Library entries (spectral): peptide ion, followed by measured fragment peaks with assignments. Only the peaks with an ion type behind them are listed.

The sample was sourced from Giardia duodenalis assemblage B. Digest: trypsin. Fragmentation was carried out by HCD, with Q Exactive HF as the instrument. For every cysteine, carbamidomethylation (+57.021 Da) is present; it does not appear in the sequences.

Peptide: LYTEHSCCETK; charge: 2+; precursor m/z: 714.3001
• 110.072 → 31 <Imm-H>
• 129.102 → 43 <y1-H2O>
• 130.087 → 24 <y1-NH3>
• 136.076 → 66 <Imm-Y>
• 147.113 → 33 <y1>
• 203.102 → 10 <int. TE-CO>
• 230.150 → 10 <y2-H2O>
• 231.098 → 8 <int. TE>
• 247.108 → 6 <int. YT-H2O>
• 248.160 → 52 <y2>
• 249.160 → 100 <a2>
• 265.118 → 8 <int. YT>
• 267.108 → 7 <int. EH>
• 277.154 → 49 <b2>
• 360.193 → 15 <b3-H2O>
• 368.156 → 8 <int. TEH>
• 378.202 → 18 <b3>
• 461.181 → 13 <y7++>
• 489.233 → 8 <b4-H2O>
• 537.234 → 10 <y4>
• 567.222 → 11 <y9-H2O++>
• 576.225 → 26 <y9++>
• 616.310 → 8 <a5>
• 644.307 → 9 <b5>
• 657.762 → 17 <y10++>
• 697.266 → 14 <y5>
• 705.297 → 11 <p-H2O++>
• 731.333 → 8 <b6>
• 784.295 → 56 <y6>
• 903.352 → 8 <y7-H2O>
• 921.354 → 53 <y7>
• 1050.391 → 18 <y8>
• 1151.439 → 44 <y9>
• 1180.443 → 13 <b9>
Est. probability: 99%

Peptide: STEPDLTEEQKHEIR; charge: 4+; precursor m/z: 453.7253
• 161.092 → 60 <a2>
• 171.076 → 64 <b2-H2O>
• 175.119 → 87 <y1>
• 189.087 → 37 <b2>
• 288.202 → 84 <y2>
• 300.120 → 33 <b3-H2O>
• 417.245 → 36 <y3>
• 498.925 → 34 <y12+++>
• 525.771 → 39 <y8-H2O++>
• 534.776 → 55 <y8++>
• 554.306 → 91 <y4>
• 585.302 → 100 <y9++>
• 682.395 → 42 <y5>
• 699.362 → 56 <y11++>
Est. probability: 99%

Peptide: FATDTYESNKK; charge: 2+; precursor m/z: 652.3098
• 120.081 → 99 <Imm-F>
• 129.102 → 55 <y1-H2O>
• 130.086 → 23 <y1-NH3>
• 136.076 → 100 <Imm-Y>
• 147.113 → 44 <y1>
• 191.118 → 83 <a2>
• 217.081 → 11 <int. TD>
• 219.113 → 65 <b2>
• 275.207 → 8 <y2>
• 320.160 → 9 <b3>
• 435.219 → 7 <y7++>
• 476.283 → 19 <y4>
• 534.255 → 15 <y9-H2O++>
• 543.259 → 30 <y9++>
• 569.776 → 11 <y10-H2O++>
• 578.779 → 12 <y10++>
• 605.327 → 17 <y5>
• 643.302 → 31 <p-H2O++>
• 768.386 → 26 <y6>
• 869.434 → 30 <y7>
• 984.463 → 25 <y8>
• 1085.511 → 40 <y9>
• 1157.505 → 7 <b10>
Est. probability: 99%

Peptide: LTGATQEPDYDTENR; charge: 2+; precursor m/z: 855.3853
• 175.119 → 13 <y1>
• 187.145 → 8 <a2>
• 212.103 → 7 <int. TQ-H2O>
• 215.139 → 8 <b2>
• 230.113 → 17 <int. TQ>
• 254.150 → 14 <b3-H2O>
• 258.108 → 4 <int. QE>
• 272.161 → 5 <b3>
• 289.162 → 8 <y2>
• 315.202 → 4 <a4>
• 343.199 → 5 <b4>
• 359.155 → 6 <int. TQE>
• 426.237 → 4 <b5-H2O>
• 519.254 → 13 <y4>
• 634.280 → 6 <y5>
• 683.336 → 6 <b7-H2O>
• 797.338 → 20 <y6>
• 912.367 → 4 <y7>
• 1009.422 → 100 <y8>
• 1120.449 → 6 <y9-H2O>
• 1138.466 → 21 <y9>
• 1248.519 → 3 <y10-H2O>
• 1249.491 → 7 <y10-NH3>
• 1266.530 → 11 <y10>
• 1367.569 → 14 <y11>
• 1495.622 → 7 <y13>
Est. probability: 99%

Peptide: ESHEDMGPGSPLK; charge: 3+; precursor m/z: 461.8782
• 104.053 → 45 <Imm-M>
• 110.072 → 34 <Imm-H>
• 127.086 → 22 <int. GP-CO>
• 129.103 → 35 <y1-H2O>
• 130.086 → 27 <y1-NH3>
• 147.113 → 50 <y1>
• 155.081 → 16 <int. GP>
• 242.113 → 18 <int. PGS>
• 290.602 → 22 <b5-H2O++>
• 299.681 → 98 <y6++>
• 336.129 → 16 <b3-H2O>
• 357.249 → 64 <y3>
• 382.136 → 16 <int. HED>
• 444.279 → 18 <y4>
• 452.251 → 11 <int. PGSPL>
• 465.173 → 13 <b4-H2O>
• 483.293 → 13 <y5-H2O>
• 501.302 → 70 <y5>
• 580.199 → 100 <b5-H2O>
• 598.211 → 48 <b5>
• 598.355 → 85 <y6>
• 655.375 → 40 <y7>
• 729.245 → 11 <b6>
• 768.261 → 21 <b7-H2O>
• 786.269 → 25 <b7>
Est. probability: 99%

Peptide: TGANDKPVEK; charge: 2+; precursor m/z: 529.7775
• 74.061 → 30 <a1>
• 84.081 → 54 <Imm-K-NH3>
• 129.102 → 73 <y1-H2O>
• 130.086 → 35 <y1-NH3>
• 131.082 → 24 <a2>
• 147.113 → 65 <y1>
• 159.077 → 100 <b2>
• 212.103 → 7 <b3-H2O>
• 230.113 → 32 <b3>
• 258.145 → 29 <y2-H2O>
• 276.156 → 30 <y2>
• 301.114 → 6 <int. AND>
• 326.173 → 10 <int. PVE>
• 344.154 → 11 <b4>
• 406.712 → 7 <y7-NH3++>
• 415.225 → 15 <y7++>
• 450.743 → 27 <y8++>
• 454.266 → 8 <y4-H2O>
• 459.185 → 22 <b5>
• 472.276 → 65 <y4>
• 479.254 → 36 <y9++>
• 520.768 → 9 <p-H2O++>
• 587.276 → 10 <b6>
• 600.371 → 27 <y5>
• 715.397 → 24 <y6>
• 783.403 → 12 <b8>
• 812.420 → 8 <y7-NH3>
• 829.441 → 35 <y7>
• 900.483 → 14 <y8>
• 912.445 → 12 <b9>
• 957.496 → 7 <y9>
Est. probability: 99%